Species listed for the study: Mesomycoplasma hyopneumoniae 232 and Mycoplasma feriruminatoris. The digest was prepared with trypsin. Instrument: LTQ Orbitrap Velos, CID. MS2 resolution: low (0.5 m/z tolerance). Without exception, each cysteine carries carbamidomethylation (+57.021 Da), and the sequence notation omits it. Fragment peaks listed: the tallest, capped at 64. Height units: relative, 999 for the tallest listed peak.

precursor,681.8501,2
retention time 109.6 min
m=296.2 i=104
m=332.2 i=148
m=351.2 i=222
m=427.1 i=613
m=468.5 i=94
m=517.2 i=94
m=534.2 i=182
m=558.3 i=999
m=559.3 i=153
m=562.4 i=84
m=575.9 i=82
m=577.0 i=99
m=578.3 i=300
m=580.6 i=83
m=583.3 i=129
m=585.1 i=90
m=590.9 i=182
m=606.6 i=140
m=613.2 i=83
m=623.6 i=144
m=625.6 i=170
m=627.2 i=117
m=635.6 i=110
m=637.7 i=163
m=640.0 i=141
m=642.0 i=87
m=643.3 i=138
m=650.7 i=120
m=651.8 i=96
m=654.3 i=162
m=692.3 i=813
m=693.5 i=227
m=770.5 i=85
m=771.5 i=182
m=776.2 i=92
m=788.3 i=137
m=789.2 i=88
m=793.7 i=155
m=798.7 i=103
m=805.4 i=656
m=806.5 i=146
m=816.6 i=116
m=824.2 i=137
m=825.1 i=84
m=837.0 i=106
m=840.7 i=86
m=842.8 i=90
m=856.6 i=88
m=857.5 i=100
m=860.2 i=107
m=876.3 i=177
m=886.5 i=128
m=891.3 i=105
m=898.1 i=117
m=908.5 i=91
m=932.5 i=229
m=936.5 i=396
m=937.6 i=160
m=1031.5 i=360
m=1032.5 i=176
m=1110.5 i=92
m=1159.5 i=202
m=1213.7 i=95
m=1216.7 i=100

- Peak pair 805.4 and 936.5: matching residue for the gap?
  Observed difference: 131.1. Matching residue: methionine (M). Residue mass: 131.0.

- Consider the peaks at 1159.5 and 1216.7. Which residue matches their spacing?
  Observed difference: 57.2. Matching residue: glycine (G). Residue mass: 57.0.

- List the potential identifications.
  (-17.03)-QALMMINFVQGK - 99%

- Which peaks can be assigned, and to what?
  y(3) = 332.2, y(5) = 578.3, y(6) = 692.3, y(7) = 805.4, y(8) = 936.5, y(10)++ = 590.9, b(3) = 296.2, b(4) = 427.1, b(5) = 558.3, b(8) = 932.5, b(9) = 1031.5, b(10) = 1159.5, b(11) = 1216.7, b(6)-NH3 = 654.3, b(5) 13C = 559.3, y(6) 13C = 693.5, y(7) 13C = 806.5, y(8) 13C = 937.6, b(9) 13C = 1032.5